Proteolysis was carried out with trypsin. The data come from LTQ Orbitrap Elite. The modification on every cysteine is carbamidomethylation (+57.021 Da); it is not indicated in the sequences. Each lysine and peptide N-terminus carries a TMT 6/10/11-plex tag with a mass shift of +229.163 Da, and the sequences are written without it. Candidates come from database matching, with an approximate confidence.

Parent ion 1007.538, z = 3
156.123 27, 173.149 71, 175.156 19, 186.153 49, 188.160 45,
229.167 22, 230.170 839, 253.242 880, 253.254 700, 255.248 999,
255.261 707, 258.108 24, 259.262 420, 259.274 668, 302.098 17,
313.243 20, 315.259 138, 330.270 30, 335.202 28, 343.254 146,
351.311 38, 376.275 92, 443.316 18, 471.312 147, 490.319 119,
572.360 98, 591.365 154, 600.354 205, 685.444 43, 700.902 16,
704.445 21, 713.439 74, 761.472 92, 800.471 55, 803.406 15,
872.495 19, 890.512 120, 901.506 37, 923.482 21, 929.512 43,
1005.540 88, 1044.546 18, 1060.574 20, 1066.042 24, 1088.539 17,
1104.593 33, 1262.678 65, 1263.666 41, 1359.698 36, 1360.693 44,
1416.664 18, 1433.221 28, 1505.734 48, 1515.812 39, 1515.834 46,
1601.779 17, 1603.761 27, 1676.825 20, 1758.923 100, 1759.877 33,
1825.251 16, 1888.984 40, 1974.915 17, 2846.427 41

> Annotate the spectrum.
| m/z | ion |
|---|---|
| 230.170 | intact tag |
| 302.098 | internal DEG |
| 315.259 | a1 |
| 343.254 | b1 |
| 376.275 | y1 |
| 443.316 | a2 |
| 471.312 | b2 |
| 490.319 | y2 |
| 572.360 | a3 |
| 591.365 | y3 |
| 600.354 | b3 |
| 685.444 | a4 |
| 704.445 | y4 |
| 713.439 | b4 |
| 761.472 | y5 |
| 800.471 | b5 |
| 872.495 | y6-H2O |
| 890.512 | y6 |
| 923.482 | b12 2+ |
| 929.512 | b6 |
| 1005.540 | y7 |
| 1066.042 | b15 2+ |
| 1262.678 | y10 |
| 1359.698 | y11-H2O |
| 1360.693 | y11-H2O isotope |
| 1515.834 | b9 |
| 1603.761 | y13-NH3 |
| 1758.923 | b11 |

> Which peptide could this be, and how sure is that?
LQEISENKDQDSAVDEGLTNK - very high